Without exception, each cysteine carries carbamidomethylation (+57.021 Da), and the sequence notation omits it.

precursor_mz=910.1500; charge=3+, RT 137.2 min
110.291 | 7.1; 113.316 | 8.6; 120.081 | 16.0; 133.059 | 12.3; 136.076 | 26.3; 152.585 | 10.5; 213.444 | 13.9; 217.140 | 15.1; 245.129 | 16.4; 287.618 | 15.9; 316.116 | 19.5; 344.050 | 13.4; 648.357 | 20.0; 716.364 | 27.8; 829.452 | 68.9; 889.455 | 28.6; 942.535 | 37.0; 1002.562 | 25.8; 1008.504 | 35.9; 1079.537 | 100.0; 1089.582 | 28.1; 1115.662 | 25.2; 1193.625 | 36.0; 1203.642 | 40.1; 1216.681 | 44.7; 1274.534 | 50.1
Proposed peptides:
#1 DSIVHLDEVAIYGLNFLIQNDLAR | fairly confident, 90%
Calculated mass: 2727.4232 Da; Precursor mass error: +1.8 ppm; Share of listed intensity explained: 47%; Backbone bonds with an ion: 6 of 23; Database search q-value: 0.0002; Observed mass: 2727.428 Da
Explained peaks: y6 at 716.364, y7 +I at 829.452, y8 +L at 942.535, y10 +NF at 1203.642, b9 at 1008.504, b10 +A at 1079.537, immonium F at 120.081, immonium Y at 136.076

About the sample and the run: Source organism: Staphylococcus aureus. The protease here was trypsin. Analysis was carried out on Orbitrap Fusion Lumos.